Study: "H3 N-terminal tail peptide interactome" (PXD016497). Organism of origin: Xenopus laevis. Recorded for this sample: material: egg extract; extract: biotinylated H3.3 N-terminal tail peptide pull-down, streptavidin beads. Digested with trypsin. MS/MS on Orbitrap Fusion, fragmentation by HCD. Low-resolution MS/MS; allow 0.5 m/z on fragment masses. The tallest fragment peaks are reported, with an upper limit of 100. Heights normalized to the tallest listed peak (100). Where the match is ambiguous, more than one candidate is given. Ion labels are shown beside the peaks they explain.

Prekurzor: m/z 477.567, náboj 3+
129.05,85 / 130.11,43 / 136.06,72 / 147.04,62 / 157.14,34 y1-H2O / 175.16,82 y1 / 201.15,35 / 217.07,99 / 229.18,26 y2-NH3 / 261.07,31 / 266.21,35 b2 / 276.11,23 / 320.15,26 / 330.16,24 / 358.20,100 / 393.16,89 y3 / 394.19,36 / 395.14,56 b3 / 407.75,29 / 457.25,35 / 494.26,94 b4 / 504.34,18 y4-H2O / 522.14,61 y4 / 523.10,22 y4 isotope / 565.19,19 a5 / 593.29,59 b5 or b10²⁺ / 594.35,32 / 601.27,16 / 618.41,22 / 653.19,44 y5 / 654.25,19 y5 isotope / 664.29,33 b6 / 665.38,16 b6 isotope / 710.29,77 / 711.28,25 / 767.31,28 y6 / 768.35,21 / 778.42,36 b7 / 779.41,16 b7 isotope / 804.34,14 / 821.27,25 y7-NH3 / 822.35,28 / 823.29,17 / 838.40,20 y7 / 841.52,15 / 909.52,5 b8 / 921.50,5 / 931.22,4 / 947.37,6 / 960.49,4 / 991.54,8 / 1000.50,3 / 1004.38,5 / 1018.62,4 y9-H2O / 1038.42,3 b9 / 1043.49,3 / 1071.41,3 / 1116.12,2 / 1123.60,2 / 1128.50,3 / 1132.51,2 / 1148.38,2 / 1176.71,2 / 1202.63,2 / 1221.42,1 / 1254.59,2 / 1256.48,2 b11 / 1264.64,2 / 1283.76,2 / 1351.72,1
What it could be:
1. HQEVVANMEFAR	secure
Molecular formula: C61H95N19O19S
Intensity explained: 45%
Cleavages seen: 9 of 11
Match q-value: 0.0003
Neutral mass: 1429.679 Da